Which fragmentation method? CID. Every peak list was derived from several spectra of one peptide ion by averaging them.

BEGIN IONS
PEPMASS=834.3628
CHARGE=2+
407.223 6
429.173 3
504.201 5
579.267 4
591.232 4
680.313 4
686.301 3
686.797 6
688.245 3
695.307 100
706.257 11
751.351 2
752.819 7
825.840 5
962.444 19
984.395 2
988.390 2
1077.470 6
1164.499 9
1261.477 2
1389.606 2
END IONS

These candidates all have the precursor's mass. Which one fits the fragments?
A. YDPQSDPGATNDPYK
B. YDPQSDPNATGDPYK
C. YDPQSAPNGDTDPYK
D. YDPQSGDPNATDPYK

B. How many b and y ions does each candidate match? 11 for A, 15 for B, 9 for C and 9 for D.

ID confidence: 0.99
Assigned peaks: y3 407.223, y5 579.267, y6 680.313, y7 751.351, y9 962.444, y10 1077.470, y11 1164.499, y13 1389.606, y13^2 695.307, y14^2 752.819, b4 504.201, b5 591.232, b6 706.257, b9 988.390, b12 1261.477, y13-18^2 686.301, y13-17^2 686.797, b6-18 688.245, prec-17^2 825.840